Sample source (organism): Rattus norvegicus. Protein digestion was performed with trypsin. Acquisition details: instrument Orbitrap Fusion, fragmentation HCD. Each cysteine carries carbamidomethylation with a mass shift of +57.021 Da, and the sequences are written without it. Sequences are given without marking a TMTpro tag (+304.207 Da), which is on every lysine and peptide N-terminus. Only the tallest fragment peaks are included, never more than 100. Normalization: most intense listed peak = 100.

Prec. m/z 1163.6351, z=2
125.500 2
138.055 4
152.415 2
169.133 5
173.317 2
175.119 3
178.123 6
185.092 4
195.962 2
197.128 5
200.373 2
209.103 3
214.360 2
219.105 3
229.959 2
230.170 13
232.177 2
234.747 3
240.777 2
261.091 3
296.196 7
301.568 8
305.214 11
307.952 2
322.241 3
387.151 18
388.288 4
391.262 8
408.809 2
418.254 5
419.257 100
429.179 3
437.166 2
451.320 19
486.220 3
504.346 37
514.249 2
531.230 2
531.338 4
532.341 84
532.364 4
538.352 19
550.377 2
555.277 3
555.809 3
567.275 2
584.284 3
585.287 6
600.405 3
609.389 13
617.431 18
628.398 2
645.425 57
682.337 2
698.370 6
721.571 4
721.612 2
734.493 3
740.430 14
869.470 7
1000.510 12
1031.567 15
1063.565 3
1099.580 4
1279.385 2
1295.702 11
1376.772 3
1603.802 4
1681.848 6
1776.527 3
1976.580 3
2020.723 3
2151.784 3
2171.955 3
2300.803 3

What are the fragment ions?
169.133 [int PV-CO], 185.092 [int PS], 197.128 [int PV], 261.091 [int ME], 296.196 [int PVV], 305.214 [cleaved tag], 387.151 [int PSSD], 391.262 [a1], 419.257 [b1], 451.320 [y1], 504.346 [a2], 532.341 [b2], 538.352 [y2], 609.389 [y3], 617.431 [a3], 628.398 [b3-NH3], 645.425 [b3], 740.430 [y4], 869.470 [y5], 1000.510 [y6], 1031.567 [b7], 1099.580 [y7], 1295.702 [y9], 1681.848 [y13]

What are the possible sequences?
NLLPSSDPVVMEMASK, confident

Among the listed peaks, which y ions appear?
y1, y2, y3, y4, y5, y6, y7, y9 and y13.

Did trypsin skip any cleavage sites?
No site was missed.

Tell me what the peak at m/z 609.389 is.
Peak m/z 609.389 -> y3: the last 3 residues (ASK), charge 1+.